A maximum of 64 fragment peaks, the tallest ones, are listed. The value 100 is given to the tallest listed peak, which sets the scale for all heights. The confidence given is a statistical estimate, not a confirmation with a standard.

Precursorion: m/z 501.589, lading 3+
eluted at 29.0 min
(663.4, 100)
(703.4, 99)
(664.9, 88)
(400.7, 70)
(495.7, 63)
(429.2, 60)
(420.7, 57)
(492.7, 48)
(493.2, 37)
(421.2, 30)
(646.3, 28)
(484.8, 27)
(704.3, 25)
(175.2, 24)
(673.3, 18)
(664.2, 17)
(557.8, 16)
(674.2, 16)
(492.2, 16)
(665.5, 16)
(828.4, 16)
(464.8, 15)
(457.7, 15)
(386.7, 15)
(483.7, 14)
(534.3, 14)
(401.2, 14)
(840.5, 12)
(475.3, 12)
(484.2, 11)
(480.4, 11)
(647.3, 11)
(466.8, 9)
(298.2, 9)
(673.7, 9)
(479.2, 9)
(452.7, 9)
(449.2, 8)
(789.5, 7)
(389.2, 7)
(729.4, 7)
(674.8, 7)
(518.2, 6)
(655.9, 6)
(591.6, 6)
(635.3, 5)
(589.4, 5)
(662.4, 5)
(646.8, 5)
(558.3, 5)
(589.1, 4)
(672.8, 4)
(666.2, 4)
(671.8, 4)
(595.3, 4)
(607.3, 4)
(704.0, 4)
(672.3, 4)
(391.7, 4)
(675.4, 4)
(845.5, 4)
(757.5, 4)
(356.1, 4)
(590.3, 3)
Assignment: (tmtpro)-SAAEHGGAEVDR, confident, 99%
Mods: a TMTpro tag on the N-terminus
Molecular formula: C55[13C]7H100N18[15N]2O23
From protein: Nucleotidyltransferase (KY5_1665c, A0A291Q5B7)
Position in protein: 197-208
Residues whose order the peaks leave open: S1-A3
Marked peaks: y1 175.2 | y3 389.2 | b5++ 400.7 | y8++ 420.7 | b6++ 429.2 | b7++ 457.7 | b8++ 493.2 | precursor-H2O+++ 495.7 | y4 518.2 | b3 534.3 | b9++ 557.8 | y5 589.4 | b10++ 607.3 | y6 646.3 | b4 663.4 | b4 M+1 664.2 | b11++ 664.9 | y7 703.4 | y8 840.5

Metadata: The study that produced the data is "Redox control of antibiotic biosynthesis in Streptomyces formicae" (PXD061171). organism=Streptomyces formicae. Sample details: material: whole-cell biomass; medium: SFM agar; time: 5 days growth. The digesting enzyme was trypsin. MS2 spectra: CID, acquired on Orbitrap Eclipse. The fragment scans are low resolution (about ±0.5 m/z).